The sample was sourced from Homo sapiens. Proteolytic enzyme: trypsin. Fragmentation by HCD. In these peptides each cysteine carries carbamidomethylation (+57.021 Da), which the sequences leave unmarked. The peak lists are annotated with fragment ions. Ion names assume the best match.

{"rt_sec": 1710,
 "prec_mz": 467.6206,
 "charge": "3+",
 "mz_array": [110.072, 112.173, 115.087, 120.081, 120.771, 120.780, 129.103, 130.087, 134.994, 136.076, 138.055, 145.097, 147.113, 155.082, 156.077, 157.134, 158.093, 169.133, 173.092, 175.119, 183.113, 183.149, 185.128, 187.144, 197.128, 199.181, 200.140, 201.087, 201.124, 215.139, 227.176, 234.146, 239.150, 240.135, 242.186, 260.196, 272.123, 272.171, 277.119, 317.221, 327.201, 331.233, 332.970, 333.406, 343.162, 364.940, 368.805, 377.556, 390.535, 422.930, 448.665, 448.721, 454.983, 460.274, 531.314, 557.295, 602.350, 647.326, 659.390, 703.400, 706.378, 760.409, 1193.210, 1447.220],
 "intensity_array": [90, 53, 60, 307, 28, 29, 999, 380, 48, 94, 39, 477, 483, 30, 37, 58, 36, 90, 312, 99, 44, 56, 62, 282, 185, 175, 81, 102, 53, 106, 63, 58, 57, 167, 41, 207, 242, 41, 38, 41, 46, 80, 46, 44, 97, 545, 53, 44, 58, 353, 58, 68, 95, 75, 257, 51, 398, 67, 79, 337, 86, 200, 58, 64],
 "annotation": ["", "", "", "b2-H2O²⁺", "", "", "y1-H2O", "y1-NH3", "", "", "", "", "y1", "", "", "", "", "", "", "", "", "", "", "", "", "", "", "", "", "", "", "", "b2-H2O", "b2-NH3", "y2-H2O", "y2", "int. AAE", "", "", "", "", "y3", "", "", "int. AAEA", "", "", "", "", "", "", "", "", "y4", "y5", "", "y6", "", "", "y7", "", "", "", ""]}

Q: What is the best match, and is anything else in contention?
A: KQKVTLTAAEALK
Posterior probability: 99%

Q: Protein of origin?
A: Dual specificity tyrosine-phosphorylation-regulated kinase 4 (DYRK4, Q9NR20), residues 31 to 43.

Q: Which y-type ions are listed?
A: y1, y2, y3, y4, y5, y6 and y7.